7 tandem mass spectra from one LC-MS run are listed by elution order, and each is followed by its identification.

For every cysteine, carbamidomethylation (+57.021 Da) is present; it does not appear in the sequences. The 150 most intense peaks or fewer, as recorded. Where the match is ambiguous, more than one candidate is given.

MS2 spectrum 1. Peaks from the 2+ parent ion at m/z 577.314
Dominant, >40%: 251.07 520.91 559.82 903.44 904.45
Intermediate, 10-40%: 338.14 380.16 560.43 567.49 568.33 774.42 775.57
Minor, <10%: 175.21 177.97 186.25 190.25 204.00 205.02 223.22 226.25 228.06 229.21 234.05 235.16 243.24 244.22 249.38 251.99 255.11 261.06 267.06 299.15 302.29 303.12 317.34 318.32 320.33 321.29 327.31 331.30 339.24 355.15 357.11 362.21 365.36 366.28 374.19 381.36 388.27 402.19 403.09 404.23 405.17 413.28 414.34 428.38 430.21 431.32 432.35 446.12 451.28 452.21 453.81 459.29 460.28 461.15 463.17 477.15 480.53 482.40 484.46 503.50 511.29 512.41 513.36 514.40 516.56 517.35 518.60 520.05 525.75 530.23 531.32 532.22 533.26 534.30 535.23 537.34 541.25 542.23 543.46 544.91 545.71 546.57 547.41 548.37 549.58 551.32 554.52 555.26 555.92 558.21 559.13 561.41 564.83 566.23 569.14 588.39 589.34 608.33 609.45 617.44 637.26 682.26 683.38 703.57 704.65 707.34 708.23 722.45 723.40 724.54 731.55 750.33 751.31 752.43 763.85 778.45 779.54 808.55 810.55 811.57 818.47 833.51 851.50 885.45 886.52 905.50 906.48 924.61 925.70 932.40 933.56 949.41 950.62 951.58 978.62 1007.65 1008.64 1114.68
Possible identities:
* LHEADAITVGK, near certain, 99%
Assigned peaks:
* 223.22 = a2
* 251.07 = b2
* 303.12 = y3
* 362.21 = b3-H2O
* 380.16 = b3
* 404.23 = y4
* 451.28 = b4
* 517.35 = y5
* 520.91 = y10++
* 566.23 = b5
* 568.33 = precursor-H2O++
* 588.39 = y6
* 589.34 = y6 iso1
* 637.26 = b6
* 703.57 = y7
* 704.65 = y7 iso1
* 750.33 = b7
* 774.42 = y8
* 775.57 = y8 iso1
* 851.50 = b8
* 885.45 = y9-H2O
* 903.44 = y9
* 904.45 = y9 iso1
* 932.40 = b9-H2O
* 933.56 = b9-H2O iso1
* 950.62 = b9
* 951.58 = b9 iso1

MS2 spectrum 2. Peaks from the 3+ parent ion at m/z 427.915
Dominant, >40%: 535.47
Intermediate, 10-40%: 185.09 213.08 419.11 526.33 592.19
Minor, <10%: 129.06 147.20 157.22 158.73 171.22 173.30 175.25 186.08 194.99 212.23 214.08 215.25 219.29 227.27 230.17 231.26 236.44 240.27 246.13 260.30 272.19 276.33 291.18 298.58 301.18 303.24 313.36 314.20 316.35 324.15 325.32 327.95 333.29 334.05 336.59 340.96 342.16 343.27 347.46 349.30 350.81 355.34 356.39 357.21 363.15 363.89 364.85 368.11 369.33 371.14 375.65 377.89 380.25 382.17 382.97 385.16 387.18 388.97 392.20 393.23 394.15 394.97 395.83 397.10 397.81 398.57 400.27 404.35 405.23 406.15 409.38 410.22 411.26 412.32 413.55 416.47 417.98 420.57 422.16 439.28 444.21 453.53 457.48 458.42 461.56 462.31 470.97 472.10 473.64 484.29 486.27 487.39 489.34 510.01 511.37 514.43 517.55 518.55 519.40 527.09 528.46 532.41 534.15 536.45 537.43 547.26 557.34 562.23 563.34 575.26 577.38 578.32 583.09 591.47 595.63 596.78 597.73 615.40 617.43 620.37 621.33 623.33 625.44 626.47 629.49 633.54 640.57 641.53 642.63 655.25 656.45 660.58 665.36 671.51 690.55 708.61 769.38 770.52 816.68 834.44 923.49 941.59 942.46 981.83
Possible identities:
* VIEFQHVKPGK, very likely, 90%
Assigned peaks:
* 185.09 = a2
* 213.08 = b2
* 419.11 = b7-NH3++
* 470.97 = y8++
* 526.33 = y9-H2O++
* 535.47 = y9++
* 592.19 = y10++

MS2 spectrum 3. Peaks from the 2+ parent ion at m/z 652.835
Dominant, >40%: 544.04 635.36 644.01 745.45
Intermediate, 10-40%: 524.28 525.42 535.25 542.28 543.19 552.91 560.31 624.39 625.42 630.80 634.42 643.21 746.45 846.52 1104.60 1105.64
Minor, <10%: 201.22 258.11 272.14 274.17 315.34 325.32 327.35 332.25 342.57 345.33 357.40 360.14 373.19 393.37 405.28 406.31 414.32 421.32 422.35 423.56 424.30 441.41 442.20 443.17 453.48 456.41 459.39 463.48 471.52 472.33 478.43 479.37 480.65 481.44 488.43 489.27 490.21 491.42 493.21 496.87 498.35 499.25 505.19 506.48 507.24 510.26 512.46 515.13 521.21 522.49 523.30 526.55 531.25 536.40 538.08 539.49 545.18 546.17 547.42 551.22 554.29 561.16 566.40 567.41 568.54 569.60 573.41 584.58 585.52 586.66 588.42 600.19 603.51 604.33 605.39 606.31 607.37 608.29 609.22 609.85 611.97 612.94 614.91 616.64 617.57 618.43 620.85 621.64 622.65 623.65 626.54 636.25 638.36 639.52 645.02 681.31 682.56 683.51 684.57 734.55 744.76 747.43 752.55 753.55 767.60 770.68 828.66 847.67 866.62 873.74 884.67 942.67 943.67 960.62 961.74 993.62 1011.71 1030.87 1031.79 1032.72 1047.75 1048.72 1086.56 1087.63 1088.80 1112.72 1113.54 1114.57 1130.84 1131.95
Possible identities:
* SIGSNTPINM[+15.9949]VR, near certain, 99%
Assigned peaks:
* 258.11 = b3
* 274.17 = y2
* 345.33 = b4
* 421.32 = y3
* 442.20 = b5-NH3
* 443.17 = b5-NH3 iso1
* 459.39 = b5
* 524.28 = y9++
* 535.25 = y4
* 536.40 = y4 iso1
* 542.28 = b6-H2O
* 543.19 = b6-H2O iso1
* 544.04 = y10-H2O++
* 552.91 = y10++
* 560.31 = b6
* 561.16 = b6 iso1
* 644.01 = precursor-H2O++
* 745.45 = y6
* 746.45 = y6 iso1
* 846.52 = y7
* 847.67 = y7 iso1
* 960.62 = y8
* 961.74 = y8 iso1
* 1104.60 = y10
* 1105.64 = y10 iso1
* 1113.54 = b11-NH3
* 1114.57 = b11-NH3 iso1

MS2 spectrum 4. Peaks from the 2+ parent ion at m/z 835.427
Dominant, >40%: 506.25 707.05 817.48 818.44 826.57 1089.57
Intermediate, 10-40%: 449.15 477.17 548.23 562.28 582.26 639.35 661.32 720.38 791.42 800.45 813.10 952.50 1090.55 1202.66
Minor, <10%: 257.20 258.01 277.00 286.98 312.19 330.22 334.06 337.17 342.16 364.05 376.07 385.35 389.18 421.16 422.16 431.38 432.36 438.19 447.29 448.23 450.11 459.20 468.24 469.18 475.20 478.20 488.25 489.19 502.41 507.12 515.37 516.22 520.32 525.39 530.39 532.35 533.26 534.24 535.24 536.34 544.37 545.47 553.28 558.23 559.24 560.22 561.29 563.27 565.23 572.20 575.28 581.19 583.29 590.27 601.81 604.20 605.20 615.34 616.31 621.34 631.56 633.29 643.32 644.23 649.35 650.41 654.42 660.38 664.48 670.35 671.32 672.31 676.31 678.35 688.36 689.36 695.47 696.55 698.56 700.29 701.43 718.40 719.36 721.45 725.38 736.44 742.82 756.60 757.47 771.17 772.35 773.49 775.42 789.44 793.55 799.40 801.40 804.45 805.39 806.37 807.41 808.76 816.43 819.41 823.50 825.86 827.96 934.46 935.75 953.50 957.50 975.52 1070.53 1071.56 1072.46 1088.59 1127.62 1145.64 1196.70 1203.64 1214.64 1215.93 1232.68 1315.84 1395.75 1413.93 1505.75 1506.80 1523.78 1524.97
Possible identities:
* EGAPLIHEQLGSYQK, near certain, 99%
Assigned peaks:
* 257.20 = y2-H2O
* 337.17 = b4-H2O
* 438.19 = y3
* 468.24 = b5
* 488.25 = b9++
* 582.26 = y5
* 583.29 = y5 iso1
* 678.35 = y6-NH3
* 695.47 = y6
* 696.55 = y6 iso1
* 707.05 = y12++
* 718.40 = b7
* 771.17 = y14++
* 823.50 = y7
* 826.57 = precursor-H2O++
* 934.46 = y8-H2O
* 952.50 = y8
* 953.50 = y8 iso1
* 957.50 = b9-H2O
* 975.52 = b9
* 1071.56 = b10-NH3 or y9-H2O
* 1088.59 = b10
* 1089.57 = y9
* 1090.55 = y9 iso1
* 1127.62 = b11-H2O
* 1145.64 = b11
* 1202.66 = y10
* 1203.64 = y10 iso1
* 1214.64 = b12-H2O
* 1232.68 = b12
* 1505.75 = b14-H2O

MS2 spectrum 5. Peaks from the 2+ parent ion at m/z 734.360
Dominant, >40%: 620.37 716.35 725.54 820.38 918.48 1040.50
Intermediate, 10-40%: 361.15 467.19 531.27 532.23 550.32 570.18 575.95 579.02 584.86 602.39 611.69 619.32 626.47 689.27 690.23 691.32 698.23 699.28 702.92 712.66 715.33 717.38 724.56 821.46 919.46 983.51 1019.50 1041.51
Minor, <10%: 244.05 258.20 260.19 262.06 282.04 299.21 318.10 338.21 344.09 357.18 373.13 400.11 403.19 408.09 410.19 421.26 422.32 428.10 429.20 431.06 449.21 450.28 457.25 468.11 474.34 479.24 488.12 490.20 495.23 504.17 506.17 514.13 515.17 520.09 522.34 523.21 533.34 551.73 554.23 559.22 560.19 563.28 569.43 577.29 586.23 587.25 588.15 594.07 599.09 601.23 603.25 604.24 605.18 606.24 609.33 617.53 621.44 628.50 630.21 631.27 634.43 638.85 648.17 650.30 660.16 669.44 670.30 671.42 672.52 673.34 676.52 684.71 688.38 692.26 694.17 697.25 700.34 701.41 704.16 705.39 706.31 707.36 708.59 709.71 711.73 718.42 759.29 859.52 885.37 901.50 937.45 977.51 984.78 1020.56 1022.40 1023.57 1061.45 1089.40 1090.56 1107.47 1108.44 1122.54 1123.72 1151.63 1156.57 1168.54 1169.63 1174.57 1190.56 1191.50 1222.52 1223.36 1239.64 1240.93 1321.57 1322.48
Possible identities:
* EVAQGYECGLTIK, near certain, 99%
Assigned peaks:
* 260.19 = y2
* 282.04 = b3-H2O
* 361.15 = y3
* 410.19 = b4-H2O
* 428.10 = b4
* 467.19 = b5-H2O
* 474.34 = y4
* 531.27 = y5
* 584.86 = y10++
* 620.37 = y11++
* 630.21 = b6-H2O
* 648.17 = b6
* 673.34 = y6-H2O
* 691.32 = y6
* 692.26 = y6 iso1
* 725.54 = precursor-H2O++
* 759.29 = b7-H2O
* 820.38 = y7
* 821.46 = y7 iso1
* 983.51 = y8
* 1022.40 = y9-H2O
* 1040.50 = y9
* 1041.51 = y9 iso1
* 1089.40 = b10-H2O
* 1107.47 = b10
* 1168.54 = y10
* 1169.63 = y10 iso1
* 1190.56 = b11-H2O
* 1222.52 = y11-NH3
* 1223.36 = y11-NH3 iso1
* 1239.64 = y11

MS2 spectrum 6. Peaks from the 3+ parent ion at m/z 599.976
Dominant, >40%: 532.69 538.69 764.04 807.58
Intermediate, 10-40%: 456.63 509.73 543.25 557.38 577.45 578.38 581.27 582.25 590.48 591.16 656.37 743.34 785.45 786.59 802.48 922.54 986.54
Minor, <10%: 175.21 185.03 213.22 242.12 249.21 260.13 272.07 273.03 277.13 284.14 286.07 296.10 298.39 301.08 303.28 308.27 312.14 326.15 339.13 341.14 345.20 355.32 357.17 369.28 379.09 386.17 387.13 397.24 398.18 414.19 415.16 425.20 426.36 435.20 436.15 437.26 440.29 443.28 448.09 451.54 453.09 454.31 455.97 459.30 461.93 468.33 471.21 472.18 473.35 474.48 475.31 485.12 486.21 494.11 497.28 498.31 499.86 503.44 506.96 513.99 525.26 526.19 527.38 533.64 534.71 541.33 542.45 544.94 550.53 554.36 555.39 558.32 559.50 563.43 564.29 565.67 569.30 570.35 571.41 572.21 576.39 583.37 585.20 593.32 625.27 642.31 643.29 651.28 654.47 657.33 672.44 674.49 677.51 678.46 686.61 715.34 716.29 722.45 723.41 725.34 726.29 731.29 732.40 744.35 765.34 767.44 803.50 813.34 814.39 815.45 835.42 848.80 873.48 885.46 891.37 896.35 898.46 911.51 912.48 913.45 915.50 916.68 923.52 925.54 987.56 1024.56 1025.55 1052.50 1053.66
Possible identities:
* ALSPEIVGEEHYQVAR, very likely, 90%
Assigned peaks:
* 175.21 = y1
* 272.07 = b3
* 345.20 = y3
* 369.28 = b4
* 509.73 = y13+++
* 538.69 = y14+++
* 544.94 = y9++
* 582.25 = b11++
* 642.31 = y11-NH3++ or y11-H2O++
* 764.04 = y13++
* 767.44 = b8
* 807.58 = y14++

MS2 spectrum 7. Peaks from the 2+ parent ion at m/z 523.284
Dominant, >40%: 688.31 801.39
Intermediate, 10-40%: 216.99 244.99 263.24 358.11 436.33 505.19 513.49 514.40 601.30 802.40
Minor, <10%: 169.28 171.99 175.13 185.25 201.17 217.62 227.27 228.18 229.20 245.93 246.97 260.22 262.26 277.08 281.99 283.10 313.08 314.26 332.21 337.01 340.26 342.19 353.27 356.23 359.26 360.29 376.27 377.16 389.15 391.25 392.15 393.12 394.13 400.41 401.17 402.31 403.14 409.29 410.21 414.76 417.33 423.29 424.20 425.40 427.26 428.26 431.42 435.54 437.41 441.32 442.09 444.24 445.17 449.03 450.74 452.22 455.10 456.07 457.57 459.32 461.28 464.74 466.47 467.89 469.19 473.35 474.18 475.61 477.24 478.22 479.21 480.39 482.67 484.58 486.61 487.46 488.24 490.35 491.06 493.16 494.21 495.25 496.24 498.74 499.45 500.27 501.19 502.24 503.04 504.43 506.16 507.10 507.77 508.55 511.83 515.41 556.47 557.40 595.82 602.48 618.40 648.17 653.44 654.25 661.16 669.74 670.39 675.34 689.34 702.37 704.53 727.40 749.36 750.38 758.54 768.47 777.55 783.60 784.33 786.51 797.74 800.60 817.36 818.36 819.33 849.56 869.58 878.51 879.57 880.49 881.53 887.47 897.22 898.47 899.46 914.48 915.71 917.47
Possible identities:
* MLLSPDEIK, near certain, 99%
Assigned peaks:
* 216.99 = a2
* 244.99 = b2
* 358.11 = b3
* 359.26 = b3 iso1
* 427.26 = b4-H2O
* 428.26 = b4-H2O iso1
* 445.17 = b4
* 514.40 = precursor-H2O++
* 601.30 = y5
* 602.48 = y5 iso1
* 688.31 = y6
* 689.34 = y6 iso1
* 801.39 = y7
* 802.40 = y7 iso1
* 899.46 = b8
* 914.48 = y8

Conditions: The biological source of the sample is Thermaerobacillus caldiproteolyticus. Sample details: strain: 1A02591; material: culture supernatant (secretome); medium: casein medium (0.3% casein, 0.2% yeast extract, artificial seawater, pH 7.5); time: 12 h growth at 55°C; extract: TCA/acetone precipitated proteins, trypsin digest; genome: JAEILW000000000. The enzyme used for digestion was trypsin. Data were collected with CID fragmentation on LTQ Orbitrap Elite. Fragments were measured at unit resolution, so match them within 0.5 m/z.